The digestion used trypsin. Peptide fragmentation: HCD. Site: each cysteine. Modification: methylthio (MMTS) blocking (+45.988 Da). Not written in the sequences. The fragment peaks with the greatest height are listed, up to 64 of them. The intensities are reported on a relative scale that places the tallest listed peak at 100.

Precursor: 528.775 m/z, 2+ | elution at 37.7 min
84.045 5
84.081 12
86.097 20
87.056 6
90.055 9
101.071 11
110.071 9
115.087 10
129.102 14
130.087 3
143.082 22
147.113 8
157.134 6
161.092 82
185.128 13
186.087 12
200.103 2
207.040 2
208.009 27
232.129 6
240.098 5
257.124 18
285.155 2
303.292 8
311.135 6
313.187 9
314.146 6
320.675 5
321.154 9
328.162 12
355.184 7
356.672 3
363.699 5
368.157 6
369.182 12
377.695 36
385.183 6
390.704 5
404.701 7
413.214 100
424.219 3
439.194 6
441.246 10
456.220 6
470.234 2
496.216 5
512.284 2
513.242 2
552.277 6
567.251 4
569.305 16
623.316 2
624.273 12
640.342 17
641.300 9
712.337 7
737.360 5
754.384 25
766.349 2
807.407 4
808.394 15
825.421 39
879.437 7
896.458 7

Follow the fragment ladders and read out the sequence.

The 2+ precursor at m/z 528.775 corresponds to a neutral mass of 1055.535 Da.

Starting from water plus a proton (19.018), the y series reads from the C-terminus:
y1 90.055: +71.037 = A
y2 161.092: +71.037 = A
y3 232.129: +71.037 = A
From the last y ion to the intact peptide (MH+): 824.41 = an unassigned stretch

Series: b; read from: N-terminus; start: a proton (1.007):
b2 185.128: +184.121 = a gap that may be A + L/I (this step gives no order)
b3 313.187: +128.059 = Q
b4 441.246: +128.059 = Q
b5 569.305: +128.059 = Q
b6 640.342: +71.037 = A
b7 754.384: +114.042 = N
b8 825.421: +71.037 = A
b9 896.458: +71.037 = A
(MH+ - H2O) less the final b ion: 142.07 = perhaps A + A

Reading, N- to C-terminus: {184.121}QQQANAAAA (unresolved stretches are given as masses).

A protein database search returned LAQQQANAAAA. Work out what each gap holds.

LA accounts for the 184.121 gap (calc. 184.121).
Calculated mass 1055.536 Da; observed 1055.535 Da.

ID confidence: very high
Annotation: Q-NH3 immonium (84.045); L/I immonium (86.097); N immonium (87.056); y1 (90.055); Q immonium (101.071); y2-H2O (143.082); a2 (157.134); y2 (161.092); b2 (185.128); y3 (232.129); int ANA (257.124); y4-H2O (285.155); b3 (313.187); int QAN (314.146); int AQQ (328.162); int QQQ (385.183); b4-NH3 (424.219); b4 (441.246); int AQQQ (456.220); b5-NH3 (552.277); b5 (569.305); b6-NH3 (623.316); b6 (640.342); b7-NH3 (737.360); b7 (754.384); b8-H2O (807.407); b8-NH3 (808.394); b8 (825.421); b9-NH3 (879.437); b9 (896.458)